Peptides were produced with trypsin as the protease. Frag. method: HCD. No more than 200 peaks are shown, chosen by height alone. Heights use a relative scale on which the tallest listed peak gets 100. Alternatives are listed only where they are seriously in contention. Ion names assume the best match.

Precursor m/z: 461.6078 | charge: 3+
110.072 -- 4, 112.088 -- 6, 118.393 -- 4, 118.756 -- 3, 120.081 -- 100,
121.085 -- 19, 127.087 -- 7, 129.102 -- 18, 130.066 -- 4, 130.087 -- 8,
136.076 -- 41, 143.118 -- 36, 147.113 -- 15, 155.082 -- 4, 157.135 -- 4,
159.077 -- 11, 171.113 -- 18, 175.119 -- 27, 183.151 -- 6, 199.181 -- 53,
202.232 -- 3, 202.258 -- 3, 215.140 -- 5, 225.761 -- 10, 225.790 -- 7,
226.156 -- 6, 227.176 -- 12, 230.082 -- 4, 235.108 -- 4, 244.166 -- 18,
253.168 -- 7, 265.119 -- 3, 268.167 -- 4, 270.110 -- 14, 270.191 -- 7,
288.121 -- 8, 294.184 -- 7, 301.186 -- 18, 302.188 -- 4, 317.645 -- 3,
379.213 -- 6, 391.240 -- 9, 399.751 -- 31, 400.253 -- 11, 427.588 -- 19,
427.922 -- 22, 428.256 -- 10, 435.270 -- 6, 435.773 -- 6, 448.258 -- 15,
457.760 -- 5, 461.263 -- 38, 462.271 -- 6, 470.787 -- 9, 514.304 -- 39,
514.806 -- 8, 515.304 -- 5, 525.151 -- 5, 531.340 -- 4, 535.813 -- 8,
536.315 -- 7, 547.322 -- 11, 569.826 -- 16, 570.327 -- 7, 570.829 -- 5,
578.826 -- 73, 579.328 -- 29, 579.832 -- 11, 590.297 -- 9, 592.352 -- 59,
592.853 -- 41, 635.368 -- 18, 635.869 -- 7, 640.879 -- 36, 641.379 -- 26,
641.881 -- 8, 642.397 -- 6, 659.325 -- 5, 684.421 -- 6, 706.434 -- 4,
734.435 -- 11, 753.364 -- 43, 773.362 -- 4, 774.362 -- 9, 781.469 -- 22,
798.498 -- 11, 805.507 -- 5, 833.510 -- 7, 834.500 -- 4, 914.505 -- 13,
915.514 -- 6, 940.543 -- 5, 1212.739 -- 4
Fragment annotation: 112.088 = Imm-R-NH3; 175.119 = y1; 199.181 = a2; 227.176 = b2; 268.167 = int PGI; 270.110 = int ESA-H2O; 288.121 = int ESA; 391.240 = y7-NH3^2+; 399.751 = y7^2+; 400.253 = y7^2+ 13C; 435.270 = y8^2+; 470.787 = y9^2+; 514.304 = y10^2+; 514.806 = y10^2+ 13C; 515.304 = y10^2+ 13C2; 531.340 = y4; 569.826 = y11-H2O^2+; 570.327 = y11-H2O^2+ 13C; 570.829 = y11-H2O^2+ 13C2; 578.826 = y11^2+; 579.328 = y11^2+ 13C; 579.832 = y11^2+ 13C2; 635.368 = y12^2+; 635.869 = y12^2+ 13C; 684.421 = y6-NH3; 781.469 = y7-NH3; 798.498 = y7
Interpretation: LIESAAPGIISRR
Probability correct: 0.99
Other candidates: -
Mods: none
Elemental formula: C60H107N19O18
Monoisotopic mass: 1381.8041 Da
Matched intensity: 34%
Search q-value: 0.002
Stretches of unproven order: P7-I9, I10-R12